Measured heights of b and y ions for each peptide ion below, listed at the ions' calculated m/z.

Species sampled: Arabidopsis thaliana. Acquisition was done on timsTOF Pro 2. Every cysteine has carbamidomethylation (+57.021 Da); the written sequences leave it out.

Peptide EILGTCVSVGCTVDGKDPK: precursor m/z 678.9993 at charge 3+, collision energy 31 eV
x=356.218 y=0.413 (b3) | x=544.309 y=0.365 (y5) | x=631.806 y=0.228 (y12²⁺) | x=659.336 y=0.196 (y6) | x=811.879 y=0.460 (y15²⁺) | x=840.390 y=0.789 (y16²⁺) | x=859.452 y=0.312 (y8) | x=896.932 y=1.000 (y17²⁺) | x=1019.483 y=0.709 (y9) | x=1262.604 y=0.175 (y12)

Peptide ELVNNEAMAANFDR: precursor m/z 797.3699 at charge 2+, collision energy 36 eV
x=243.134 y=0.753 (b2) | x=437.214 y=0.951 (y3) | x=551.257 y=0.289 (y4) | x=622.294 y=0.535 (y5) | x=693.331 y=1.000 (y6) | x=770.368 y=0.141 (b7) | x=824.372 y=0.768 (y7) | x=895.409 y=0.578 (y8) | x=1024.452 y=0.584 (y9) | x=1138.495 y=0.423 (y10)
x=1252.537 y=0.324 (y11)

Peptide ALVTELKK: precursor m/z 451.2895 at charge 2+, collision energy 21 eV
x=275.208 y=0.300 (y2) | x=388.292 y=0.337 (y3) | x=517.334 y=0.169 (y4) | x=618.382 y=0.389 (y5) | x=717.451 y=1.000 (y6) | x=830.535 y=0.352 (y7)

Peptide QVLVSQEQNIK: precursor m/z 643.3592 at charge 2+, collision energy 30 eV
x=228.134 y=0.683 (b2) | x=341.218 y=1.000 (b3) | x=527.319 y=0.322 (b5) | x=631.341 y=0.209 (y5) | x=759.400 y=0.261 (y6) | x=846.432 y=0.565 (y7) | x=945.500 y=0.378 (y8) | x=1058.584 y=0.304 (y9)